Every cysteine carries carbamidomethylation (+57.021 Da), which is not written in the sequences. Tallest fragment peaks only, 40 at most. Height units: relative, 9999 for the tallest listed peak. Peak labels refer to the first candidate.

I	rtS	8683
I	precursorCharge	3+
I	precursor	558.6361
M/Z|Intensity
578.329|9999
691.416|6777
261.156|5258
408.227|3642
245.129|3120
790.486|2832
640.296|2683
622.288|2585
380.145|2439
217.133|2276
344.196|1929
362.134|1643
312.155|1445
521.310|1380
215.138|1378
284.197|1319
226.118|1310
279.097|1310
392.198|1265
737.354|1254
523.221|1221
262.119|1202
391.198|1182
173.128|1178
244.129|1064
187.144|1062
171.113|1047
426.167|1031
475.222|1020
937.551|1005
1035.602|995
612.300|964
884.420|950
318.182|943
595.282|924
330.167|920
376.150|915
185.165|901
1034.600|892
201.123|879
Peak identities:
mz,ion
261.156,y2 +NK
408.227,y3 +F
521.310,y4 +L
578.329,y5 +G
691.416,y6 +I
790.486,y7 +V
937.551,y8 +F
1034.600,y9 +P
279.097,b2 +YD
380.145,b3 +T
640.296,b5 +LF
737.354,b6 +P
884.420,b7 +F
244.129,y2-NH3
391.198,y3-NH3
362.134,b3-H2O
475.222,b4-H2O
622.288,b5-H2O
612.300,a5
171.113,internal IG
187.144,internal TL-CO
215.138,internal TL
217.133,internal FP-CO
245.129,internal FP
262.119,internal FN
284.197,internal IGL
312.155,internal DTL-H2O
318.182,internal GLF
330.167,internal DTL
344.196,internal PFV
392.198,internal FPF
1035.602,y9 M+1
Top candidate: YDTLFPFVIGLFNK - 99%
Mods: none
Formula: C84H120N16O20
Theoretical neutral mass: 1672.8865 Da
Precursor error: -0.0 ppm
Explained intensity: 89%
Bonds covered: 10 of 13
Observed mass: 1672.886 Da

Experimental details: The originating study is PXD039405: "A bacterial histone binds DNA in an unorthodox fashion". For digestion, trypsin was used. Which fragmentation method? HCD.